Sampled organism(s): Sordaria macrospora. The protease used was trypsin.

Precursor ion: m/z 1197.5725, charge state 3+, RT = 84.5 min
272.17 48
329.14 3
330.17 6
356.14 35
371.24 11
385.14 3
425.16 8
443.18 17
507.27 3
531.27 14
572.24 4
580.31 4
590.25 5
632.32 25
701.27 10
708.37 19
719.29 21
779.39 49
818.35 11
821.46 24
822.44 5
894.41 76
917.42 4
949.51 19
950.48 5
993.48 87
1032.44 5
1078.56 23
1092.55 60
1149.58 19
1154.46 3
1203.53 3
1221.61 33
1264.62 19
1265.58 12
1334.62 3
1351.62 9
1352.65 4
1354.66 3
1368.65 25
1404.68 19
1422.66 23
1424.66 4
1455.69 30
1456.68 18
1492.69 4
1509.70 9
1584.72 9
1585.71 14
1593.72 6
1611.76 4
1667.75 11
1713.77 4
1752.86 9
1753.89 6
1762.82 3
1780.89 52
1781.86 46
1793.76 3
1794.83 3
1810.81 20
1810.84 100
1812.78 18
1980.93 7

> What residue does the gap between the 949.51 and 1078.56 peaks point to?
The separation is 129.05, consistent with glutamate (E) at residue mass 129.04.

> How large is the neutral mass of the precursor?
3589.696 Da = 3 × (m/z − 1.00728).

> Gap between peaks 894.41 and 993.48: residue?
The spacing comes out at 99.07. That corresponds to valine (V), residue mass 99.07.

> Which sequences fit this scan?
SELIHQIQEADSASTGLPEESFEVVDFTC[+57.0215]VPR
Posterior probability: 99%
Could also be: none

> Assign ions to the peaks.
y2 (272.17); int QEA (329.14); b3 (330.17); int PEE (356.14); y3 (371.24); int PEES (443.18); int HQIQ (507.27); y4 (531.27); b5 (580.31); int PEESF (590.25); y5 (632.32); b6 (708.37); int PEESFE (719.29); y6 (779.39); b7 (821.46); y7 (894.41); b8 (949.51); y8 (993.48); b9 (1078.56); y9 (1092.55); b10 (1149.58); y10 (1221.61); b11 (1264.62); b12-NH3 (1334.62); y11-NH3 (1351.62); y11 (1368.65); b13-H2O (1404.68); b13 (1422.66); y12 (1455.69); b14-NH3 (1492.69); b14 (1509.70); y13 (1584.72); y13+i (1585.71); b15-NH3 (1593.72); y14 (1713.77); a17 (1752.86); b17 (1780.89); y15 (1810.84); y17 (1980.93)

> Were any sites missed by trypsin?
There are none.

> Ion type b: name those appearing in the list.
b3, b5, b6, b7, b8, b9, b10, b11, b13, b14 and b17.

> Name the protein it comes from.
NUP133 protein (SMACR_06181, A0A8S8ZYP3), residues 391 to 422.